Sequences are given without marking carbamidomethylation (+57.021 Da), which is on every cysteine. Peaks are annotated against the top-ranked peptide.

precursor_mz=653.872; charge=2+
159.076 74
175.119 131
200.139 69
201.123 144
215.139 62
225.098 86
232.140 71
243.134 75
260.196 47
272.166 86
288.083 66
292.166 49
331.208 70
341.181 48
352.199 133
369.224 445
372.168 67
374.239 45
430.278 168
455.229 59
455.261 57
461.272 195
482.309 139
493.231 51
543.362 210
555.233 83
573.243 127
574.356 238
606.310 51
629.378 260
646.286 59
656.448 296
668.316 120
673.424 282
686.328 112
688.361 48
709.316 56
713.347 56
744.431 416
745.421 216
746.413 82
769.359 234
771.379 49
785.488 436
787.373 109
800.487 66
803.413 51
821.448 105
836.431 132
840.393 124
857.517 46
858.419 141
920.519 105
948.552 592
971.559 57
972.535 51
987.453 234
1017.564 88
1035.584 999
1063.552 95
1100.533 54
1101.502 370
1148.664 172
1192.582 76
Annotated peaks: 175.119 (y1) | 232.140 (y2) | 331.208 (y3) | 430.278 (y4) | 543.362 (y5) | 656.448 (y6) | 785.488 (y7) | 948.552 (y8) | 1035.584 (y9) | 1148.664 (y10) | 159.076 (b2) | 1017.564 (y9-H2O) | 341.181 (b4-H2O) | 493.231 (internal LSYE)
Possible identities:
  SALSYELIVVGR (confidence 0.99)
Calculated mass: 1305.7293 Da; Share of listed intensity explained: 36%; Bonds covered: 10 of 11; Neutral mass: 1305.729 Da
Probably co-isolated: SHFNSITAENLAVISNLK, 3+, precursor 653.35. Ions: 225.098 (b2) | 260.196 (y2) | 372.168 (b3) | 374.239 (y3) | 461.272 (y4) | 573.243 (b5) | 574.356 (y5) | 673.424 (y6) | 686.328 (b6) | 787.373 (b7) | 987.453 (b9) | 1101.502 (b10)

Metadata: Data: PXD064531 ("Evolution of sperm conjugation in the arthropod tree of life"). The sample: organism: Cuerna striata; material: spermatostyles (pooled from several males); extract: SDS-PAGE gel slice, in-gel tryptic digest; fraction: gel slice 2. Enzyme: trypsin. MS instrument: Orbitrap Fusion Lumos.